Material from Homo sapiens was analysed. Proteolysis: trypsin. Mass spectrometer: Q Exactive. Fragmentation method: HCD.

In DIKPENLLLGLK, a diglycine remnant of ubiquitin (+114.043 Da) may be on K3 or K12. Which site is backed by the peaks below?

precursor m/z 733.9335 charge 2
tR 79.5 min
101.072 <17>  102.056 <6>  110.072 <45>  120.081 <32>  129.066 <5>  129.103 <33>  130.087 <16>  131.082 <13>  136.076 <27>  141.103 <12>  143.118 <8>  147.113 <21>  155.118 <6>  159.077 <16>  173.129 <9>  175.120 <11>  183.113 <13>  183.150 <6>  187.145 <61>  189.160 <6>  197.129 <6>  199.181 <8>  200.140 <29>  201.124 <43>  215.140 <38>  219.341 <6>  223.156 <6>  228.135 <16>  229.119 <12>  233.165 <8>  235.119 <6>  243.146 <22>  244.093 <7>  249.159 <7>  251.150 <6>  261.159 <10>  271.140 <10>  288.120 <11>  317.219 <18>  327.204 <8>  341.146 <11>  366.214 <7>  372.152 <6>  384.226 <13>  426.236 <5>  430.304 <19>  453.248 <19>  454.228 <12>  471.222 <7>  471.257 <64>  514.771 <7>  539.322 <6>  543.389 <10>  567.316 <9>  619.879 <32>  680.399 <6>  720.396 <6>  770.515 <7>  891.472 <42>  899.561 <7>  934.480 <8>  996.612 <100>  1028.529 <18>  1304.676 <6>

So it is K3: DIK[+114.0429]PENLLLGLK. Compatible with y1 at 147.113, b3 at 471.257 and y9 at 996.612: K3. Not compatible: K12.

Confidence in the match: almost certain
Identified fragments: 102.06 (E immonium), 129.10 (y1-H2O), 130.09 (y1-NH3), 147.11 (y1), 201.12 (a2), 229.12 (b2), 317.22 (y3), 341.15 (internal-PEN), 430.30 (y4), 453.25 (b3-H2O), 454.23 (b3-NH3), 471.26 (b3), 543.39 (y5), 567.32 (b9-NH3^2), 619.88 (y10^2), 680.40 (internal-PENLLL), 770.52 (y7), 899.56 (y8), 996.61 (y9)